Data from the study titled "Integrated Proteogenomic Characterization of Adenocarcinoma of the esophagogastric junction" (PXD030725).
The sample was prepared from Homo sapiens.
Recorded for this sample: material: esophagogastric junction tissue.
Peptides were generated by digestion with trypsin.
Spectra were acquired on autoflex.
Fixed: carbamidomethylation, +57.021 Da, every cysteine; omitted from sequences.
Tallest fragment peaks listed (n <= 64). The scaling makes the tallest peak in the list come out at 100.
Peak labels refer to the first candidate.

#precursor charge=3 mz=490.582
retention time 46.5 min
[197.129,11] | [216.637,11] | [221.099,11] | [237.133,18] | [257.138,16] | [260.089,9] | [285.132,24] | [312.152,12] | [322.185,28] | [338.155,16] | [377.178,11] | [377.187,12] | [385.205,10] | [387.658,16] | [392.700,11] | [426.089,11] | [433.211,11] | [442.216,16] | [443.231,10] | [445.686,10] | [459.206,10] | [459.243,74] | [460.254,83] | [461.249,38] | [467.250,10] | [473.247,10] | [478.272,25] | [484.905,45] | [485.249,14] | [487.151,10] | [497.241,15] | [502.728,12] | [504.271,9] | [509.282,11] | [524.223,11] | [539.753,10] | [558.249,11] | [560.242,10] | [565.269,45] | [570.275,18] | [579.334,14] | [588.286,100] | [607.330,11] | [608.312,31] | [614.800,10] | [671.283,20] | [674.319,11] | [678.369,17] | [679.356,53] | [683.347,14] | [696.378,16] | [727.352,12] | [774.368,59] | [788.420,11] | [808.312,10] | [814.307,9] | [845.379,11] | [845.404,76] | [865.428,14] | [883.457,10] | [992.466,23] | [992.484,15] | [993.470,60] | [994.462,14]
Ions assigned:
237.13	int. VH
257.14	int. HF-CO
285.13	int. HF
322.19	y2
377.18	y8+++
442.22	y3-NH3
459.24	y3
461.25	b4-NH3
478.27	b4
484.91	precursor-NH3+++
524.22	int. AWEH
565.27	y8++
570.28	y4-H2O
588.29	y4
607.33	b5-H2O
608.31	b5-NH3
614.80	y9++
678.37	b6-H2O
679.36	b6-NH3
696.38	b6
774.37	y5
845.40	y6
865.43	b7-NH3
992.47	y7
Possible identities: {"QLVHFAWEHFR": "99%"}
PTMs: none | Elemental formula: C71H96N20O15 | Bonds covered: 8 of 10 | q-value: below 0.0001 | Source protein: Opioid growth factor receptor (OGFR, Q9NZT2) | Taxon: Homo sapiens | Order not shown by the fragments: Q1-L2, F10-R11